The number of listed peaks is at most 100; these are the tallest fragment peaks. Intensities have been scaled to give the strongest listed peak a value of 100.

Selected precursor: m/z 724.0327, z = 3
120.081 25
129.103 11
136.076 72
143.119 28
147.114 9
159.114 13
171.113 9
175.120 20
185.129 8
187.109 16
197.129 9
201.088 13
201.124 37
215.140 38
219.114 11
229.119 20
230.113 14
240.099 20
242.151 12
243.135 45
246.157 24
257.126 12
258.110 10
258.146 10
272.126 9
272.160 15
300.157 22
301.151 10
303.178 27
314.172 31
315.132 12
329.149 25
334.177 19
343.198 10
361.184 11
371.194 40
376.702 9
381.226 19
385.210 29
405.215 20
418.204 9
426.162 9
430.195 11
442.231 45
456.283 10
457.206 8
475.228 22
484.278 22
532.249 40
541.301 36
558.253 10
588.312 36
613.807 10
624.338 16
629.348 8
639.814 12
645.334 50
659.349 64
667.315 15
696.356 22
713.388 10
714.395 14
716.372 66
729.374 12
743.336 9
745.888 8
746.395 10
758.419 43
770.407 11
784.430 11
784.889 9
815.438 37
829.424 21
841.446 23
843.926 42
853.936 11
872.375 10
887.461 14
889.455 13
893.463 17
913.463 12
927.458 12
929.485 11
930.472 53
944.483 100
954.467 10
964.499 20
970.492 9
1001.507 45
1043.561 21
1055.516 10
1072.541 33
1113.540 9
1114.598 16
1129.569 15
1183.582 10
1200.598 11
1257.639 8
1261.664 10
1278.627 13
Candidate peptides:
1. (+57.02)-LEAAVTQAEQQGEVALNDAR (confidence 65%)
2. LE(+57.02)AAVTQAEQQGEVALNDAR (confidence 5%)
Neutral mass: 2169.076 Da
Fragment matches under the best match: 175.120 y1, 246.157 y2, 361.184 y3, 475.228 y4, 588.312 y5, 659.349 y6, 758.419 y7, 887.461 y8, 944.483 y9, 1072.541 y10, 1200.598 y11, 171.113 b1, 300.157 b2, 371.194 b3, 442.231 b4, 541.301 b5, 770.407 b7, 841.446 b8, 970.492 b9, 927.458 y9-NH3, 1055.516 y10-NH3, 1183.582 y11-NH3, 624.338 b6-H2O, 143.119 a1, 272.160 a2, 343.198 a3, 242.151 int(AAV), 272.126 int(EAA), 301.151 int(TQA), 315.132 int(QGE), 329.149 int(QAE), 430.195 int(TQAE), 457.206 int(QAEQ)

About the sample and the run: Cleavage enzyme: trypsin. MS instrument: Orbitrap Fusion Lumos | fragmentation: HCD.